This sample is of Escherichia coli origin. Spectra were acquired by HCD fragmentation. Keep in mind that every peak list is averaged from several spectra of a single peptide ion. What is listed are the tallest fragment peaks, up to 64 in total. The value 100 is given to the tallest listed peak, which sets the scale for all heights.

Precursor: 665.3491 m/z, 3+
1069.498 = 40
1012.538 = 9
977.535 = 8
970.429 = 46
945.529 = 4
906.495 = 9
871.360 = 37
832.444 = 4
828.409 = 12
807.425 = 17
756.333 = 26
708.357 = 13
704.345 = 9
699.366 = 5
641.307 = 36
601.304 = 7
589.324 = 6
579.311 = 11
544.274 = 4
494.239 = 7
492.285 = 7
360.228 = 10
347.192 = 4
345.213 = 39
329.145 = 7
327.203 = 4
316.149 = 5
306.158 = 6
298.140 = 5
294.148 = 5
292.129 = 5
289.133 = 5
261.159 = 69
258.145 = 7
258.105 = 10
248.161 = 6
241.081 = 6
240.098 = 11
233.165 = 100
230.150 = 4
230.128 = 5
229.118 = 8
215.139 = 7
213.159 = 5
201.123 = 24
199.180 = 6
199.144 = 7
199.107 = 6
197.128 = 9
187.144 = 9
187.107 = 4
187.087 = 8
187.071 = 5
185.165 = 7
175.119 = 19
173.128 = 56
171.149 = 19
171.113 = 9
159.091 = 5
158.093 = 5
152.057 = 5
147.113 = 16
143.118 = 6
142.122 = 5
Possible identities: {"SLVDTYQEILKN[Deamidated]ELAEK": 0.90}
PTMs: deamidation on N12
Share of listed intensity explained: 15%
Backbone bonds with an ion: 7 of 16
Order not fixed by the main ion series: S1-L2, V3-I9, E13-L14, A15-E16
Interpreted peaks: a2 = 173.128 | b2 = 201.123 | y1 = 147.113 | y6 = 704.345 | y2-H2O = 258.145 | y5 = 589.324 | y7 = 832.444 | y3 = 347.192 | y8 = 945.529